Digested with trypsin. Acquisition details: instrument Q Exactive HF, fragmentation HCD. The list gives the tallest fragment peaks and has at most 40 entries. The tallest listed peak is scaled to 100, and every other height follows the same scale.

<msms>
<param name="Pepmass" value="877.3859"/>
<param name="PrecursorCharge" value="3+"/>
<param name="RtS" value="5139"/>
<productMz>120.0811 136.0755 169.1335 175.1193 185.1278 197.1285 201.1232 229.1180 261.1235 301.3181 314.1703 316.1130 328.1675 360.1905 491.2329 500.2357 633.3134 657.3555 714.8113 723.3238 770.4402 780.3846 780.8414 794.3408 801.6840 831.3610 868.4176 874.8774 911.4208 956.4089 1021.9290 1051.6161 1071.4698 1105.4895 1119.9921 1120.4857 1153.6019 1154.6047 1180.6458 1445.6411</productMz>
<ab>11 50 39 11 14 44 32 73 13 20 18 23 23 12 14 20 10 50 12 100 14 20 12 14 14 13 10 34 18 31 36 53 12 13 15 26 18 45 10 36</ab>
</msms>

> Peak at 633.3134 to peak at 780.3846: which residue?
The step is 147.0712; phenylalanine (F) has residue mass 147.0684 and matches it.

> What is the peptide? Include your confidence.
VEYPVMYSTDPENGHMFNCIQR, probability 99%

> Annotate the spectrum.
- 175.1193: y1
- 633.3134: y5
- 780.3846: y6
- 911.4208: y7
- 1445.6411: y12
- 723.3238: y12^2
- 780.8414: y13^2
- 831.3610: y14^2
- 874.8774: y15^2
- 956.4089: y16^2
- 1021.9290: y17^2
- 1071.4698: y18^2
- 1119.9921: y19^2
- 229.1180: b2
- 714.8113: y12-NH3^2
- 201.1232: a2
- 169.1335: internal-PV-CO
- 197.1285: internal-PV
- 261.1235: internal-YP
- 328.1675: internal-PVM
- 360.1905: internal-YPV
- 491.2329: internal-YPVM
- 120.0811: imm(F)
- 136.0755: imm(Y)
- 1120.4857: y19^2 M+1
Probably mixed in: LAEMEEPALLPGENIK/2 at m/z 877.46, with b2 185.1278, b3 314.1703, y6 657.3555, y7 770.4402, y10 1051.6161